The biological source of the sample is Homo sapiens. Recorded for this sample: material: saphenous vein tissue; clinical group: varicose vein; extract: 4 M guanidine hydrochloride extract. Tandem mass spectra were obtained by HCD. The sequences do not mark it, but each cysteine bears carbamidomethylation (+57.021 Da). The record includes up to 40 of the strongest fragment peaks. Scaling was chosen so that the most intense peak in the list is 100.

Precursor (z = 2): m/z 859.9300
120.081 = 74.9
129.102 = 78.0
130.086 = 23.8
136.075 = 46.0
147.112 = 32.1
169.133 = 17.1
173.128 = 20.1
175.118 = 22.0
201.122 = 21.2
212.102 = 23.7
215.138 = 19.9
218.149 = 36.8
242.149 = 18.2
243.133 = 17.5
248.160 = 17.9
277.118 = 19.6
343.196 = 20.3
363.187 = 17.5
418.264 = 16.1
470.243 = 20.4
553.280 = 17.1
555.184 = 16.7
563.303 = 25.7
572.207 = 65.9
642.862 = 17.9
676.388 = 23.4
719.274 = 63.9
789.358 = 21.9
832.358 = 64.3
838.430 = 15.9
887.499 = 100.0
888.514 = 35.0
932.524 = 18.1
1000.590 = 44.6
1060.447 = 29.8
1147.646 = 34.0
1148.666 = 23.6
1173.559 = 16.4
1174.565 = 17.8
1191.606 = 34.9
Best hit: [Carbamyl]-DFEHFLPMLQTVAK - 0.99
Modifications: carbamylation on the N-terminus
Formula: C79H119N19O22S
Precursor mass error: -2.5 ppm
Bond coverage: 8 of 13
Protein's organism: Homo sapiens
Observed mass: 1717.845 Da
Residues the ladder does not order: D1-E3, P7-M8, L9-Q10, T11-V12
Assignments: 147.112 (y1+), 218.149 (y2+), 418.264 (y4+), 887.499 (y8+), 1000.590 (y9+), 1147.646 (y10+), 642.862 (y11++), 572.207 (b4+), 719.274 (b5+), 832.358 (b6+), 1060.447 (b8+), 129.102 (y1-H2O+), 130.086 (y1-NH3+), 201.122 (y2-NH3+), 242.149 (int(LQ)), 277.118 (int(FE)), 343.196 (int(LQT)), 470.243 (int(PMLQ)), 120.081 (F immonium)